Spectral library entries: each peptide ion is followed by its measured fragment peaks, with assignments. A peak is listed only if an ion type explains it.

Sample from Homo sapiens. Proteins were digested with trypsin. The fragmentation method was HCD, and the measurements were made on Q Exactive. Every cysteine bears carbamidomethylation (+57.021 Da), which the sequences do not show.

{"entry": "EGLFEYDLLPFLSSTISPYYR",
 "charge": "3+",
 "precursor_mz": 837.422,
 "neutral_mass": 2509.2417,
 "MZ": [136.0763,175.1193,187.0722,201.1239,217.1342,233.1654,245.1292,261.1610,272.1606,277.1199,300.1560,321.1565,338.1832,358.2133,392.1808,419.2323,445.2464,447.2241,555.2088,576.2688,581.2712,598.3000,668.2984,685.3312,715.8694,739.3334,798.4152,854.3562,899.4622,949.4350,967.4412,986.4973,1052.5300,1055.5143,1062.5150,1073.5281,1080.5269,1186.6084,1324.6469,1333.6877,1334.6843,1430.7402],
 "ab": [0.102,0.134,0.123,0.108,0.482,0.029,0.571,0.050,0.032,0.128,0.086,0.057,0.029,0.185,0.029,0.054,0.152,0.072,0.053,0.116,0.104,0.503,0.098,1.000,0.060,0.074,0.519,0.230,0.371,0.092,0.371,0.414,0.064,0.095,0.101,0.673,0.505,0.173,0.090,0.066,0.078,0.205],
 "annotation": ["imm Y","y1","b2","int LS","int PF-28","int LF-28","int PF","int LF","a3","int FE","b3","y2-17","y2","int LPF","int YDL","a4","int PFLS","b4","int FEYD","b5","y4-17","y4","y5-17","y5","y12^2","b6","y6","b7","y7","b8-18","b8","y8","a9","y9-18","b9-18","y9","b9","y10","b11","y11","y11 13C","y12"]}
Est. probability: 98%